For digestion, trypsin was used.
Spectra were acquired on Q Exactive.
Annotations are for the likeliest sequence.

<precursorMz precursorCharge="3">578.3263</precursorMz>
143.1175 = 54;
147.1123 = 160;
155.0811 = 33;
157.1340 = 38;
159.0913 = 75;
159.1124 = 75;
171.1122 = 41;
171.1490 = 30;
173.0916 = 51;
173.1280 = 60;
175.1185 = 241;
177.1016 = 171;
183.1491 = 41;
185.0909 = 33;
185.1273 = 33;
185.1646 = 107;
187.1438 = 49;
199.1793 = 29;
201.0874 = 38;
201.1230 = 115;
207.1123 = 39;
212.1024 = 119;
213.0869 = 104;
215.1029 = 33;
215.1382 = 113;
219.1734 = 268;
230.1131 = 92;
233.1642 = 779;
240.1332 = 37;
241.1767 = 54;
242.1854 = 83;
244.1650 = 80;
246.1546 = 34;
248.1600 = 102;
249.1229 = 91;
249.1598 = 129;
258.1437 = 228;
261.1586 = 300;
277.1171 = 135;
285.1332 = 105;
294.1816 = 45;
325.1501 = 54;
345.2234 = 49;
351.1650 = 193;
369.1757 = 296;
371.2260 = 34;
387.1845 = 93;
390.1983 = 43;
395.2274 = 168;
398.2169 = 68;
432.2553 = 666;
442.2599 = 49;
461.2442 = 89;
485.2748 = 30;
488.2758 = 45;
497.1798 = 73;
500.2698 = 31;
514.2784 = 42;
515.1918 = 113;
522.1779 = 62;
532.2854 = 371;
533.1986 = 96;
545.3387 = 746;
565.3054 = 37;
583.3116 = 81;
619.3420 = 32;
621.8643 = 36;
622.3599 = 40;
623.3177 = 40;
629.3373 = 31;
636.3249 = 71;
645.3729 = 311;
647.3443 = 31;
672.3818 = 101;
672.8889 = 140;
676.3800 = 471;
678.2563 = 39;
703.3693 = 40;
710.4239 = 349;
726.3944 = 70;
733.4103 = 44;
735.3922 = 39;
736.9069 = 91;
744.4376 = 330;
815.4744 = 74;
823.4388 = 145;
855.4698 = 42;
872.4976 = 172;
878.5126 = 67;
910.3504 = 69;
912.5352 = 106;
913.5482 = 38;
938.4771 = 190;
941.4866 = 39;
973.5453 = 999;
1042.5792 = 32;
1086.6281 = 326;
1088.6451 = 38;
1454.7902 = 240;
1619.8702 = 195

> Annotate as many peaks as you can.
147.11: y1, 248.16: y2, 395.23: y3, 532.29: y4, 645.37: y5, 744.44: y6, 872.50: y7, 973.55: y8, 1086.63: y9, 621.86: y10^2, 672.38: y11^2, 736.91: y12^2, 1619.87: y13, 261.16: b2, 390.20: b3, 647.34: b5, 514.28: y4-18, 855.47: y7-17, 1454.79: y12-18, 233.16: a2, 619.34: a5, 369.18: int(ETK(fo)-18), 371.23: int(TK(fo)I), 387.18: int(ETK(fo)), 398.22: int(LHF), 500.27: int(ETK(fo)I), 672.89: y11^2 M+1

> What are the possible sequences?
#1 LFETK(fo)ITQVLHFTK | 0.90

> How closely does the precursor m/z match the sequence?
Theoretical m/z 578.3259; mass error +0.6 ppm.

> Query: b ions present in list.
b2, b3 and b5.

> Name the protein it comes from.
Complement C4-A (C4A, P0C0L4), residues 1642 to 1655; it is shared, with other genes numbering 1.